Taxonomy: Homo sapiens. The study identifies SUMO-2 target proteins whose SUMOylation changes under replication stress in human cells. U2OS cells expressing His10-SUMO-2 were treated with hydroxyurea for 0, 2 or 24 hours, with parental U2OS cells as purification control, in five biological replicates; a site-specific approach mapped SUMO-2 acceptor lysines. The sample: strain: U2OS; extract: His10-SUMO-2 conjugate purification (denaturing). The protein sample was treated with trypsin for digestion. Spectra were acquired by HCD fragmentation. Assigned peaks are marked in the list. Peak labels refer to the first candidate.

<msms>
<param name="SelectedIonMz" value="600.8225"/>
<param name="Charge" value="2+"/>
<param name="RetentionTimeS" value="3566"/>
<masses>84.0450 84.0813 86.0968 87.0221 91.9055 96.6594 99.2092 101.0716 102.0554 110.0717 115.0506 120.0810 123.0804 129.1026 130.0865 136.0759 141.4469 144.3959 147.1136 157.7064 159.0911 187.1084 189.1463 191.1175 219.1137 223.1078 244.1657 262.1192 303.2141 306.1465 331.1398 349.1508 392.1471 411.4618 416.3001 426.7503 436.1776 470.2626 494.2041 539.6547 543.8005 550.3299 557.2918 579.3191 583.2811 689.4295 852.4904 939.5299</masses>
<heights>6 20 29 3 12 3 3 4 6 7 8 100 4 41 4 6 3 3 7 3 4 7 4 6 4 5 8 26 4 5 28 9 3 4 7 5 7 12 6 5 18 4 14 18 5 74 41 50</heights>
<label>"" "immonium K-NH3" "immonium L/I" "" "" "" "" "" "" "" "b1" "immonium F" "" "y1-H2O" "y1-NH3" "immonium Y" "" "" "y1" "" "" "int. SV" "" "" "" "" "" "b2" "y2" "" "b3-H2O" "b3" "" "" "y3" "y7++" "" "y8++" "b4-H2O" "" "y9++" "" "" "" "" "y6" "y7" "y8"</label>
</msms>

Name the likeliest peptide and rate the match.
[Carbamyl]-AFSYSSVLRK
Est. probability: 99%

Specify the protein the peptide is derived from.
Zinc finger protein 16 (ZNF16, P17020), residues 469 to 478.

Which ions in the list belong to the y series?
y1, y2, y3, y6, y7, y8 and y9.

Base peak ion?
Peak m/z 120.0810 -> immonium F: the immonium ion of phenylalanine.

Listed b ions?
b1, b2 and b3.